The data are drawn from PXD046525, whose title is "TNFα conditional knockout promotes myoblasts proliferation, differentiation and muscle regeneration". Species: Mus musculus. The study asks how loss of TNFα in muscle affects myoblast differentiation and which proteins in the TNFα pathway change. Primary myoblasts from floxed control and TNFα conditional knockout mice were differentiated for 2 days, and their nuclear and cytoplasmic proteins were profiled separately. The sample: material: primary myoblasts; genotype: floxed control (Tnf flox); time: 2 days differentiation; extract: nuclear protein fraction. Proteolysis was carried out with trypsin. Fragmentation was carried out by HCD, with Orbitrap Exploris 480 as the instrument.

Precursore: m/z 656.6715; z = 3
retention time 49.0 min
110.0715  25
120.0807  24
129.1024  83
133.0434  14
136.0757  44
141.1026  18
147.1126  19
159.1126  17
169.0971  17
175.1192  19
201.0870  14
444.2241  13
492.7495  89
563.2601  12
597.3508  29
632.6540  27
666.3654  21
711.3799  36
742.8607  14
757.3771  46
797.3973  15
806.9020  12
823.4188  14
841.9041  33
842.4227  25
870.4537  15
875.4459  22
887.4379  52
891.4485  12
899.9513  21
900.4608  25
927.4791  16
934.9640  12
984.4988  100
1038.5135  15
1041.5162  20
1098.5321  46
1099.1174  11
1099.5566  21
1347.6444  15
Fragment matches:
175.1192  y1
563.2601  y4
887.4379  y7
444.2241  y7(2+)
1041.5162  y9
1098.5321  y10
842.4227  y15(2+)
597.3508  b5
757.3771  b6
870.4537  b7
927.4791  b8
984.4988  b9
492.7495  b9(2+)
133.0434  C(cam) immonium
Sequences that fit:
* RQQIAC(+57.02)IGGPPNIC(+57.02)LDR (0.99)
Modified residues: carbamidomethylation on C6 and carbamidomethylation on C14
Elemental formula: C81H138N28O25S2
Monoisotopic mass: 1966.9829 Da
Matched intensity: 46%
Cleavages seen: 9 of 16
Source protein: Signal transducer and activator of transcription 3 (Stat3, P42227)
Residues whose order the peaks leave open: R1-Q2, Q3-A5, P11-I13, C14-D16